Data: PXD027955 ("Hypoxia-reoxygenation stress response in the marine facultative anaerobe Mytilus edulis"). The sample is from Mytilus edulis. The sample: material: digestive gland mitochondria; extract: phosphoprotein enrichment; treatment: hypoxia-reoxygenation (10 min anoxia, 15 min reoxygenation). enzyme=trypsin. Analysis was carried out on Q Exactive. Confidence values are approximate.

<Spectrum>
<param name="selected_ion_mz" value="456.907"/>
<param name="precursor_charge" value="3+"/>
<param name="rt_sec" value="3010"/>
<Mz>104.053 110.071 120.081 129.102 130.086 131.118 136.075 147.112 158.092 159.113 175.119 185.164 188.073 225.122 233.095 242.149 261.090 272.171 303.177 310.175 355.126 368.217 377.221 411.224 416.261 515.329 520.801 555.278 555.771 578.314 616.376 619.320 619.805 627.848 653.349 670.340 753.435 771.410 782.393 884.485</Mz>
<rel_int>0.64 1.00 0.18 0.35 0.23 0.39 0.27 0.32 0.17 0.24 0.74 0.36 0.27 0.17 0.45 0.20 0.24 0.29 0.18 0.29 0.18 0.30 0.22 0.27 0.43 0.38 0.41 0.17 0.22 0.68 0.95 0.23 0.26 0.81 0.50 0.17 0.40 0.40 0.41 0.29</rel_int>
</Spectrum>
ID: LQQDMHTVLQR
Probability: 99%
Elemental formula: C57H97N19O18S
Monoisotopic mass: 1367.6980 Da
Matched intensity: 44%
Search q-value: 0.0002
Order not shown by the fragments: L1-Q2, Q3-M5
Annotation:
110.071 immonium H
616.376 y5
175.119 y1
104.053 immonium M
416.261 y3
753.435 y6
515.329 y4
368.217 y6-H2O++
619.805 y10-NH3++
377.221 y6++
555.771 y9-NH3++
242.149 b2
303.177 y2
555.278 y9-H2O++
158.092 y1-NH3
225.122 b2-NH3